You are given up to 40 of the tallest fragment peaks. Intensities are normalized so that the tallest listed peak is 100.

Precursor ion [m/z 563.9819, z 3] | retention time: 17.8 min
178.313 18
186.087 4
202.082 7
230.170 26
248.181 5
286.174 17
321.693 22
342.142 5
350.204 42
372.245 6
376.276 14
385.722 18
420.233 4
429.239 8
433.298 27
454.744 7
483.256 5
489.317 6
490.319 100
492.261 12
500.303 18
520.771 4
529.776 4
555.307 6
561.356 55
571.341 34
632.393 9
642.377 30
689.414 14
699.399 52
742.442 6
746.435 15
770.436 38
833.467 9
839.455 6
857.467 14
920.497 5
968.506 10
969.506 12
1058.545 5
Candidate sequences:
* (+229.16)-AAQAAGASSGGAAGGK(+229.16) - confident, 99%
Modifications: a TMT 6/10/11-plex tag on the N-terminus and a TMT 6/10/11-plex tag on K16; Formula: C64[13C]8H122N20[15N]2O24; Error: +1.6 ppm; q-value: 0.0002; Observed mass: 1688.924 Da; Order not shown by the fragments: A1-A2
Peaks accounted for: 490.319 [y3], 561.356 [y4], 699.399 [b6], 770.436 [b7], 571.341 [b4], 642.377 [b5], 433.298 [y2], 230.170 [whole tag], 500.303 [b3], 746.435 [y7], 857.467 [b8], 376.276 [y1], 689.414 [y6], 833.467 [y8], 632.393 [y5], 202.082 [SGG internal], 839.455 [b8-H2O], 372.245 [b2], 742.442 [a7], 920.497 [y9], 1058.545 [b11], 186.087 [GGA internal]

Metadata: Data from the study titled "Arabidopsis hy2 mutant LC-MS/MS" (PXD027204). This one is from Arabidopsis thaliana. The study asks how the phytochromobilin synthase gene HY2 takes part in the salt stress response of Arabidopsis. Seedlings of wild type (Col-4) and the hy2 mutant were treated with 200 mM NaCl or water (mock) for 5 h. Proteins were compared by TMT6-labelled quantitative proteomics with peptide pre-fractionation. Seedlings lysed in urea/SDS buffer, FASP digestion, TMT6 labelling, offline pre-fractionation on Ultimate 3000, nano-LC-MS/MS on Orbitrap Fusion Lumos with EASY-nLC; Proteome Discoverer 2.1 and Scaffold Q+. Sample details: strain: Col-4; material: seedlings; genotype: wild type; medium: half-strength Murashige and Skoog, 1% sucrose, agar; fraction: 5. The peptides result from digestion with trypsin. How were the spectra acquired? On Orbitrap Fusion Lumos, using HCD.